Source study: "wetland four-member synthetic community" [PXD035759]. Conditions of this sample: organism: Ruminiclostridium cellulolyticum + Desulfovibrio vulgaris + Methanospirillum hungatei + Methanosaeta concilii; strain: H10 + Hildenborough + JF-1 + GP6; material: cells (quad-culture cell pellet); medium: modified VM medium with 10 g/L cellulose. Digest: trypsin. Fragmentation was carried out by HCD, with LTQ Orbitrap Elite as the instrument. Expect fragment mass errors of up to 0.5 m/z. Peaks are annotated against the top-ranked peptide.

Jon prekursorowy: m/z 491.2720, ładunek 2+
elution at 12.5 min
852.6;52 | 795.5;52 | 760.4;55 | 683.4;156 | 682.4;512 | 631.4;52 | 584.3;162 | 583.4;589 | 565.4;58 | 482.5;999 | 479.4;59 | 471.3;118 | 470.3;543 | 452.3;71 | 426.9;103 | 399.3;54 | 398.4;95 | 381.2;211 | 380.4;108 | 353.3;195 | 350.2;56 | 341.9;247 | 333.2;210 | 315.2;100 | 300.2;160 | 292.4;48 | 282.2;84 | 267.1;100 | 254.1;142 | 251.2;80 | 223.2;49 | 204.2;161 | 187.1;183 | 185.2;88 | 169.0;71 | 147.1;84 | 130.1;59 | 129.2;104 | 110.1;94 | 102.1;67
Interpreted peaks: 147.1 (y1 +K), 204.2 (y2 +G), 333.2 (y3 +E), 470.3 (y4 +H), 583.4 (y5 +I), 292.4 (y5++), 682.4 (y6 +V), 341.9 (y6++), 795.5 (y7 +I), 398.4 (y7++), 852.6 (y8 +G), 426.9 (y8++), 187.1 (b2 +EG), 300.2 (b3 +I), 399.3 (b4 +V), 129.2 (y1-H2O), 315.2 (y3-H2O), 452.3 (y4-H2O), 565.4 (y5-H2O), 169.0 (b2-H2O), 282.2 (b3-H2O), 381.2 (b4-H2O), 631.4 (b6-H2O), 760.4 (b7-H2O), 102.1 (a1), 482.5 (precursor-H2O++), 110.1 (H immonium), 471.3 (y4 13C), 584.3 (y5 13C), 683.4 (y6 13C)
Ranked matches:
#1 EGIVIHEGK (0.99)
Molecular formula: C43H72N12O14
Calculated monoisotopic mass: 980.5291 Da
Precursor error: +0.4 ppm
Explained intensity: 85%
Protein's organism: Ruminiclostridium cellulolyticum
Observed mass: 980.529 Da
Residues whose order the peaks leave open: none